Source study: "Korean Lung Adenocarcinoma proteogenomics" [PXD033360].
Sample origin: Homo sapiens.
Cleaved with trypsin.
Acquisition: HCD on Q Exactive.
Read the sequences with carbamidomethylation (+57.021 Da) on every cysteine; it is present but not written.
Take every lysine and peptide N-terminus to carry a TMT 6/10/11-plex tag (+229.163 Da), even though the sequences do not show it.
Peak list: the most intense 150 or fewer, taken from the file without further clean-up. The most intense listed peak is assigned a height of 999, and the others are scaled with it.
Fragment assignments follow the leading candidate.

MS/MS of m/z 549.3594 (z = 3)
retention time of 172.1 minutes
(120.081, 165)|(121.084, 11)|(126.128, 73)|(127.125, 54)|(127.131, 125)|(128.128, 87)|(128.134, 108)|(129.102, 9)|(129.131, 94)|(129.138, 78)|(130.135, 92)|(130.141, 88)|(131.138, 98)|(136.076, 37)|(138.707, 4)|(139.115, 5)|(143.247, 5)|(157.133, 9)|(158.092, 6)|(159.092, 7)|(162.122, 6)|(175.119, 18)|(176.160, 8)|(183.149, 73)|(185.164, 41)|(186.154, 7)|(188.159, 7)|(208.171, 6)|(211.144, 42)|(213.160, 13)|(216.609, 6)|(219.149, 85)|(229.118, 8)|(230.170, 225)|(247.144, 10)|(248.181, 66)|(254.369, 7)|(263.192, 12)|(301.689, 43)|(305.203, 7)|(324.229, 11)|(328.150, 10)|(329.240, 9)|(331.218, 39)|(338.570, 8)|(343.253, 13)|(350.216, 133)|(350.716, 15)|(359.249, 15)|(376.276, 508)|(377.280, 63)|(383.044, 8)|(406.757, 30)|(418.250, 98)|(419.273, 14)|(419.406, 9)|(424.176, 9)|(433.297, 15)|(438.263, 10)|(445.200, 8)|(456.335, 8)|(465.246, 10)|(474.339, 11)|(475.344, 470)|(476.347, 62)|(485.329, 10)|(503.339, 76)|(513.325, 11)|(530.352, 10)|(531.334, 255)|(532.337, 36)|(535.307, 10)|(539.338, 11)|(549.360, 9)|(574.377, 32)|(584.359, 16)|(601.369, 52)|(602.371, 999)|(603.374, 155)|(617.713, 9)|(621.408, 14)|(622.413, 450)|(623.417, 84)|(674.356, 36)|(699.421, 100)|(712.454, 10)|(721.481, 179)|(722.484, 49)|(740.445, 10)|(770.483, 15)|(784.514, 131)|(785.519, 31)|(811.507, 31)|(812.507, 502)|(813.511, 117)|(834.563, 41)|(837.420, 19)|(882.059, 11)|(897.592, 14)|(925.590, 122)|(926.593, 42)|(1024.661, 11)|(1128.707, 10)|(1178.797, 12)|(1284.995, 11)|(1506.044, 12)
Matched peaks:
- y1, 376.276
- y2, 475.344
- y3, 622.413
- y4, 721.481
- y5, 834.563
- b1, 331.218
- b2, 418.250
- b3, 531.334
- b4, 602.371
- b5, 699.421
- b6, 812.507
- b7, 925.590
- b8, 1024.661
- y1-NH3, 359.249
- b3-H2O, 513.325
- b4-H2O, 584.359
- a3, 503.339
- a4, 574.377
- a6, 784.514
- a7, 897.592
- p^3, 549.360
- internal PI-CO, 183.149
- internal IV-CO, 185.164
- internal PI, 211.144
- internal IV, 213.160
- internal VF-CO, 219.149
- internal VF, 247.144
- internal PII, 324.229
- imm F, 120.081
- intact tag, 230.170
- reporter, 126.128
- reporter, 127.125
- reporter, 127.131
- reporter, 128.128
- reporter, 128.134
- reporter, 129.131
- reporter, 129.138
- reporter, 130.135
- reporter, 130.141
- reporter, 131.138
- imm F+i, 121.084
- y1+i, 377.280
- y2+i, 476.347
- b3+i, 532.337
- b4+i, 603.374
- y3+i, 623.417
- y4+i, 722.484
- a6+i, 785.519
- b6+i, 813.511
- b7+i, 926.593
Rank 1: TSLAPIIVFVK
Estimated confidence: 99%
Modifications: only the fixed ones; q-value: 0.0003; Source protein: Voltage-dependent L-type calcium channel subunit beta-3 (CACNB3, P54284); Location: 283-293; Precursor neutral mass: 1645.056 Da